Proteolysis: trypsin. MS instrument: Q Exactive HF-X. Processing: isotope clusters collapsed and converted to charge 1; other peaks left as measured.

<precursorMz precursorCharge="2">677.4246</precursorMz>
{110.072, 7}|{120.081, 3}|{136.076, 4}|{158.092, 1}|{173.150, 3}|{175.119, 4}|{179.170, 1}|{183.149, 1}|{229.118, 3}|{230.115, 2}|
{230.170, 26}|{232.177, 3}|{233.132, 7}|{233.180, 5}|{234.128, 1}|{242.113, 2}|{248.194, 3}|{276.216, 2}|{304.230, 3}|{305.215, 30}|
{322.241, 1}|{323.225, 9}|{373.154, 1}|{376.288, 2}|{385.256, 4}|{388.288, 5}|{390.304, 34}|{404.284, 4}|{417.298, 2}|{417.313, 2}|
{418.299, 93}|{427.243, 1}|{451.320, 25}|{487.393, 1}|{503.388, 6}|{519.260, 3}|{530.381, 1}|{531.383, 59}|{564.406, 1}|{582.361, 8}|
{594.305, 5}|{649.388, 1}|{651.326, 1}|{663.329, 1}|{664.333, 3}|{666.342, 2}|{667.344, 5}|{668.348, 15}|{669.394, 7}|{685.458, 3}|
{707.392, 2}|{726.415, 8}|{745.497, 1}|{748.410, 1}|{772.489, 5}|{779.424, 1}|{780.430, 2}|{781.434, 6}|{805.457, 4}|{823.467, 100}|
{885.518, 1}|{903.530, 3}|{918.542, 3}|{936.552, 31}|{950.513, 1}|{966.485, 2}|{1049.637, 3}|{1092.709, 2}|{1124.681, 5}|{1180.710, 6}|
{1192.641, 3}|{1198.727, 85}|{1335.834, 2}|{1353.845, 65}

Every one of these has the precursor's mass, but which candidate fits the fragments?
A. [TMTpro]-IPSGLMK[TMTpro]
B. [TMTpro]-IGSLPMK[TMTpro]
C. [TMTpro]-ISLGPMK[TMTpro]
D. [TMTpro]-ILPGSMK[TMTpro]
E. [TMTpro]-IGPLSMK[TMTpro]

Pick D, [TMTpro]-ILPGSMK[TMTpro].

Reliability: 0.99
Explained peaks: 451.32 y1; 582.36 y2; 669.39 y3; 726.42 y4; 823.47 y5; 936.55 y6; 418.30 b1; 531.38 b2; 685.46 b4; 772.49 b5; 903.53 b6; 805.46 y5-H2O; 918.54 y6-H2O; 885.52 b6-H2O; 390.30 a1; 503.39 a2; 1353.85 p; 242.11 internal-PGS; 373.15 internal-PGSM; 305.22 tag ion